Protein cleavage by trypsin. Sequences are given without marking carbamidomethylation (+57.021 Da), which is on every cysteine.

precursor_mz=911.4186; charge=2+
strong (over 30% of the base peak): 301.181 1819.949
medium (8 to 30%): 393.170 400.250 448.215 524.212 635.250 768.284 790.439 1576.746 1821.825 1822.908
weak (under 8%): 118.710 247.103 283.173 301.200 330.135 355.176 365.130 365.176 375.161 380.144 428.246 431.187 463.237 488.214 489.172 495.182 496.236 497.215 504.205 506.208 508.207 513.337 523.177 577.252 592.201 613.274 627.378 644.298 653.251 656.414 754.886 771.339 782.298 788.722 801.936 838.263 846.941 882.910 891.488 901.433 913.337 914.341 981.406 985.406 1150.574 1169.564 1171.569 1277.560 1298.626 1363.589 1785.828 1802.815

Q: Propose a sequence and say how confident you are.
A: GTSFMEDYTYNLVPGK (firm)

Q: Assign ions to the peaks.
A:
301.181: y3
400.250: y4
513.337: y5
627.378: y6
790.439: y7
891.488: y8
1169.564: y10
1298.626: y11
1576.746: y13
882.910: y15++
393.170: b4
524.212: b5
653.251: b6
768.284: b7
283.173: y3-H2O
375.161: b4-H2O
506.208: b5-H2O
635.250: b6-H2O
913.337: b8-H2O
1821.825: precursor
380.144: internal DYT
523.177: internal FMED

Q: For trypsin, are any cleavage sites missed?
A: The peptide contains none.

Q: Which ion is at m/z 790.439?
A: m/z 790.439 = y7; the last 7 residues (YNLVPGK), charge 1+.

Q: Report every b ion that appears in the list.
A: b4, b5, b6 and b7.

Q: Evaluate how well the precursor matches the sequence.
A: Compared with the calculated m/z (911.4218), the error amounts to -3.5 ppm.